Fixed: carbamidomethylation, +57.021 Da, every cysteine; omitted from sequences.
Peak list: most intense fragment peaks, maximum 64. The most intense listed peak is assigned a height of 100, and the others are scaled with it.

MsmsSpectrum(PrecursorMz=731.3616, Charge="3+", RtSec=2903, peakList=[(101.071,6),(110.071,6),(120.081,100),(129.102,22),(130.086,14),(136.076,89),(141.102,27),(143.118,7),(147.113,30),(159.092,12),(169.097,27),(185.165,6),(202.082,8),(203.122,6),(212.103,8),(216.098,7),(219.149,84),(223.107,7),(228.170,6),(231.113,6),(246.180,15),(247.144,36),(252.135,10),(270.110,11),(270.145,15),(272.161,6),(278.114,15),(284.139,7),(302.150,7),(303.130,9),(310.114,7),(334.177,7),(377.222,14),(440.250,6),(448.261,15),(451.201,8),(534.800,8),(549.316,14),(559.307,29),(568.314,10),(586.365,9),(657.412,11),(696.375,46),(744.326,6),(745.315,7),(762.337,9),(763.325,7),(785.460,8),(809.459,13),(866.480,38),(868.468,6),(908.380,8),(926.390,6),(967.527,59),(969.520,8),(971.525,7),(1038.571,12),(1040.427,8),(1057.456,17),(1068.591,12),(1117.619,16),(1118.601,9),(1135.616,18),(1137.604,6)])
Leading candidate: VFSNTGSSYNPATGIFTAMVK
Confidence: 99%
Modified residues: none
Mass error: +0.5 ppm
Matched intensity: 82%
Protein: Complement C1q-like protein 2 isoform X1 (LOC106601034, A0A1S3R8C1)
Location: 131-151
Taxon: Salmo salar
Stretches of unproven order: V1-F2, N4-N10, F16-T17
Annotated peaks:
120.081  imm F
129.102  y1-H2O
130.086  y1-NH3
136.076  imm Y
141.102  internal PA-CO
147.113  y1
169.097  internal PA
202.082  internal SN
212.103  internal NP
216.098  internal NT
219.149  a2
228.170  y2-H2O
246.180  y2
247.144  b2
252.135  internal PAT-H2O
270.145  internal PAT
272.161  internal TGI
278.114  internal YN
303.130  internal SNT
334.177  b3
377.222  y3
440.250  internal PATGI
448.261  y4
451.201  internal FTAM
559.307  y11-H2O^2
568.314  y11^2
696.375  y6
762.337  b8-H2O
763.325  b8-NH3
809.459  y7
866.480  y8
926.390  b9-NH3
967.527  y9
1038.571  y10
1040.427  b10-NH3
1057.456  b10
1117.619  y11-H2O
1118.601  y11-NH3
1135.616  y11

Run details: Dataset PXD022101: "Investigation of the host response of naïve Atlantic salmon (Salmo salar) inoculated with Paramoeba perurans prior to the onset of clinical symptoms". The sample was obtained from Salmo salar. Sample conditions: material: blood serum. The proteins had been digested by trypsin. Precursors were fragmented using HCD; instrument: Q Exactive.